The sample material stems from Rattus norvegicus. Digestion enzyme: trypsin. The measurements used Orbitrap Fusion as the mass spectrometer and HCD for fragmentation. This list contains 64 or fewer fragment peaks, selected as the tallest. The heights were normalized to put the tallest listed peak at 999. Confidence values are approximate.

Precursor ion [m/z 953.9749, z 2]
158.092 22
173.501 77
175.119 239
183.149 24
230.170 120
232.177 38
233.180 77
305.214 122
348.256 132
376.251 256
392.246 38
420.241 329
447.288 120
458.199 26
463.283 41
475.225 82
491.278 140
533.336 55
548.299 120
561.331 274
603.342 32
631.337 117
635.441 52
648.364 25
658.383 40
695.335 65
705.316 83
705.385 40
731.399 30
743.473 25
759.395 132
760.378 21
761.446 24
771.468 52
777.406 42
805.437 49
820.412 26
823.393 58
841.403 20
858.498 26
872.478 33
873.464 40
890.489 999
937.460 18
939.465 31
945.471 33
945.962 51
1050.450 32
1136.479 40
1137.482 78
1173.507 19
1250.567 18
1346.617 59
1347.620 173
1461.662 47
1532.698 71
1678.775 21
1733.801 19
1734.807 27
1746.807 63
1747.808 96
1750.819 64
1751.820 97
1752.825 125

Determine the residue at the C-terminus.
Arginine, R.

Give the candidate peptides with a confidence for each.
(tmtpro)-AANPISSQETENADR
ID confidence: high

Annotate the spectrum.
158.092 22 y1-17
173.501 77 n/a
175.119 239 y1
183.149 24 n/a
230.170 120 n/a
232.177 38 n/a
233.180 77 n/a
305.214 122 intact tag
348.256 132 a1
376.251 256 b1
392.246 38 n/a
420.241 329 n/a
447.288 120 b2
458.199 26 y4-17
463.283 41 n/a
475.225 82 y4
491.278 140 n/a
533.336 55 a3
548.299 120 n/a
561.331 274 b3
603.342 32 n/a
631.337 117 n/a
635.441 52 n/a
648.364 25 n/a
658.383 40 b4
695.335 65 n/a
705.316 83 y6
705.385 40 n/a
731.399 30 n/a
743.473 25 a5
759.395 132 n/a
760.378 21 n/a
761.446 24 n/a
771.468 52 b5
777.406 42 n/a
805.437 49 n/a
820.412 26 n/a
823.393 58 n/a
841.403 20 n/a
858.498 26 b6
872.478 33 n/a
873.464 40 n/a
890.489 999 n/a
937.460 18 n/a
939.465 31 n/a
945.471 33 n/a
945.962 51 n/a
1050.450 32 n/a
1136.479 40 y10
1137.482 78 n/a
1173.507 19 n/a
1250.567 18 n/a
1346.617 59 y12
1347.620 173 n/a
1461.662 47 n/a
1532.698 71 n/a
1678.775 21 n/a
1733.801 19 n/a
1734.807 27 n/a
1746.807 63 n/a
1747.808 96 n/a
1750.819 64 n/a
1751.820 97 n/a
1752.825 125 n/a

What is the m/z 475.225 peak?
The ion y4 gives the peak at m/z 475.225; it corresponds to the last 4 residues (NADR), charge 1+.

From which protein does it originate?
Transient receptor potential cation channel subfamily M member 3 (Trpm3, A0A8I6ALW5), residues 1644 to 1658.

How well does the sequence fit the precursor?
The theoretical value, m/z 953.9749, yields a relative error of 0.0 ppm.

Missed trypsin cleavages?
Missed cleavages: none.